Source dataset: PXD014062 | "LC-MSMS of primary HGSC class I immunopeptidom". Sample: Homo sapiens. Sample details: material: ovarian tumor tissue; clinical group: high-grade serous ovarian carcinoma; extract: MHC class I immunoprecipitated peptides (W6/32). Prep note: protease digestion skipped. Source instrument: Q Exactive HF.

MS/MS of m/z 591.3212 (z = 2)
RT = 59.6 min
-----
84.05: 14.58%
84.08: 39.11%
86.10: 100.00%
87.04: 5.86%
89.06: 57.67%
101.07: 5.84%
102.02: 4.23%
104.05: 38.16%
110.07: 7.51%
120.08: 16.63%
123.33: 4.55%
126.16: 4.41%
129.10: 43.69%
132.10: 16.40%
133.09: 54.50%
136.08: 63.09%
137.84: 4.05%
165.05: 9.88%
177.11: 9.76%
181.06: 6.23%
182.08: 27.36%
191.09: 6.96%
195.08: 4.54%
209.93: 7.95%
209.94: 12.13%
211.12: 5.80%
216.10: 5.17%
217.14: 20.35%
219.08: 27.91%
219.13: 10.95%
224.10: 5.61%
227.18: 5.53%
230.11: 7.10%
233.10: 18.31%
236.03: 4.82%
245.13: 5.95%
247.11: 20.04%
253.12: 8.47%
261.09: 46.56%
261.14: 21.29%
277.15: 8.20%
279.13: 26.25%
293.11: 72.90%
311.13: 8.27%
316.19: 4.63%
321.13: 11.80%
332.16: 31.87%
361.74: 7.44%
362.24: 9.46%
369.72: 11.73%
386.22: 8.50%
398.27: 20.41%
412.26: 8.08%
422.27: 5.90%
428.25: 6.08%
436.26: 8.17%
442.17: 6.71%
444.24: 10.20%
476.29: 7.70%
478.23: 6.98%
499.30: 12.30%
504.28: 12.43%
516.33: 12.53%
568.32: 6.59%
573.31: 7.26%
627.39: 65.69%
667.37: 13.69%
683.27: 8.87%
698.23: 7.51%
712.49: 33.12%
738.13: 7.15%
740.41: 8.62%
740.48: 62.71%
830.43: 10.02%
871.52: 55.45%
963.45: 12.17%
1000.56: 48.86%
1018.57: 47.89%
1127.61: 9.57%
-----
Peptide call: TQRLKIMEY
Estimated confidence: 99%
Lower-ranked matches: none in contention
Modified residues: none
Theoretical neutral mass: 1180.6274 Da
Intensity explained: 46%
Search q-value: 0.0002
Labelled peaks: 84.05 (E-H2O immonium) | 84.08 (K-NH3 immonium) | 86.10 (L/I immonium) | 101.07 (Q immonium) | 104.05 (M immonium) | 136.08 (Y immonium) | 182.08 (y1) | 230.11 (b2) | 293.11 (y2-H2O) | 311.13 (y2) | 361.74 (b6-H2O 2+) | 386.22 (b3) | 436.26 (b7 2+) | 442.17 (y3) | 499.30 (b4) | 627.39 (b5) | 712.49 (a6) | 740.48 (b6) | 871.52 (b7) | 1000.56 (b8)